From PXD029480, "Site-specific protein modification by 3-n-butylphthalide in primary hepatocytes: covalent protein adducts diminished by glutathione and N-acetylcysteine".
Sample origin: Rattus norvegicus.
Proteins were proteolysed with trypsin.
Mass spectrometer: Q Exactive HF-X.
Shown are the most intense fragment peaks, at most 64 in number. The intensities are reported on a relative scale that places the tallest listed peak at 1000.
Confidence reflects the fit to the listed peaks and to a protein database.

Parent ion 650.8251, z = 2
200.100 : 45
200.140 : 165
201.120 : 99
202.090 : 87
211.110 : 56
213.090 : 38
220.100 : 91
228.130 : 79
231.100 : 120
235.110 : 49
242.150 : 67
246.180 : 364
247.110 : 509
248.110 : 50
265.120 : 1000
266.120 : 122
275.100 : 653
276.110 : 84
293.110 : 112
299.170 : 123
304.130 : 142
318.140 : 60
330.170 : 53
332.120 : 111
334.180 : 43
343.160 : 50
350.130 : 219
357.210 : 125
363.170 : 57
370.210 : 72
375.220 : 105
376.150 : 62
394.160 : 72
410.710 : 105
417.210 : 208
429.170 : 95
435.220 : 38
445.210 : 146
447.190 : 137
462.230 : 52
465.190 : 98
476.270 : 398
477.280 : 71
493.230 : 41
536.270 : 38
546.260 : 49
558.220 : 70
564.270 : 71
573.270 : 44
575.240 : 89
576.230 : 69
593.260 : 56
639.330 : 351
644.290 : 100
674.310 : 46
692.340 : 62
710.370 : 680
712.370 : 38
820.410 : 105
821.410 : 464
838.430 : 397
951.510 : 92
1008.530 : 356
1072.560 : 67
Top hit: EYGLQAYTEVK [99%]
Mods: none | Mass error: +0.7 ppm | Explained intensity: 66% | Bond coverage: 8 of 10 | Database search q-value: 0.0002 | Source protein: Aldehyde dehydrogenase, mitochondrial (Aldh2, P11884) | Protein's organism: Rattus norvegicus | Termini: one end was not made by the enzyme | Residues the ladder does not order: E1-Y2, V10-K11
Fragment matches: 200.100 int. QA; 242.150 int. LQ; 246.180 y2; 265.120 a2; 275.100 b2-H2O; 293.110 b2; 299.170 int. GLQ; 332.120 b3-H2O; 350.130 b3; 357.210 y3-H2O; 375.220 y3; 376.150 int. YTE-H2O; 394.160 int. YTE; 410.710 y7-H2O^2; 445.210 b4-H2O; 462.230 int. YGLQ; 476.270 y4; 493.230 int. YTEV; 573.270 b5-H2O; 639.330 y5; 644.290 b6-H2O; 710.370 y6; 820.410 y7-H2O; 821.410 y7-NH3; 838.430 y7; 951.510 y8; 1008.530 y9